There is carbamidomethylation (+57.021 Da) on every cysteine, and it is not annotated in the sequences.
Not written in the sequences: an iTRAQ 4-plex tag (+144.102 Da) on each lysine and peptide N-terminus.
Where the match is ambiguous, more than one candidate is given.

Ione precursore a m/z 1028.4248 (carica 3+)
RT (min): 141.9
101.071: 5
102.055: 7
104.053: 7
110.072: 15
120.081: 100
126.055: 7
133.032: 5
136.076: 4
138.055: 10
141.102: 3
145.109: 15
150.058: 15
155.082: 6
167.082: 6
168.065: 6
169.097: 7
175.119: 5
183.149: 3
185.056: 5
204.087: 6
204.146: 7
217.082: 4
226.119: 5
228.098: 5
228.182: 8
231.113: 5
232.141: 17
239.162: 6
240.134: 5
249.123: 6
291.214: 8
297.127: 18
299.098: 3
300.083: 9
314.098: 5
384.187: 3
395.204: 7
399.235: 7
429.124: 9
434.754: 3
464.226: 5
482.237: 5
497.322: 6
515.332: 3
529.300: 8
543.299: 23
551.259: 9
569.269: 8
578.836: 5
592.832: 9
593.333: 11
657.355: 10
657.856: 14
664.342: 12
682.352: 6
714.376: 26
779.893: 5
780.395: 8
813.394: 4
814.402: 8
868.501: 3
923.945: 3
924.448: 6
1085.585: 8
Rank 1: SYSSLMKVENMSSNQDGNDS[+79.9663]DEFM, probability 55%; SYSSLMKVENMS[+79.9663]SNQDGNDSDEFM, probability 35%; SYSSLMKVENMSS[+79.9663]NQDGNDSDEFM, probability 10%
Protein match: Coiled-coil domain-containing protein 25 (Ccdc25, Q78PG9)
Position in protein: 185-208
Observed mass: 3082.253 Da
Marked peaks (top candidate): 101.071 imm Q, 102.055 imm E, 104.053 imm M, 120.081 imm F, 136.076 imm Y, 145.109 cleaved tag, 150.058 y1, 204.146 a1, 232.141 b1, 297.127 y2, 395.204 b2, 464.226 b3-H2O, 482.237 b3, 543.299 b7^2+, 551.259 b4-H2O, 569.269 b4, 592.832 b8^2+, 593.333 b8^2+ isotope, 657.355 b9^2+, 657.856 b9^2+ isotope, 664.342 b5-H2O, 682.352 b5, 714.376 b10^2+, 779.893 b11^2+, 780.395 b11^2+ isotope, 813.394 b6, 814.402 b12-H2O^2+, 923.945 b14^2+, 924.448 b14^2+ isotope, 1085.585 b7

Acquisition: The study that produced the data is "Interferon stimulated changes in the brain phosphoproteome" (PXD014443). The sample comes from Mus musculus. Conditions of this sample: material: primary astrocytes; extract: singly phosphorylated peptides; fraction: 2. Protein digestion was performed with trypsin. Measurements were performed with Q Exactive as the instrument.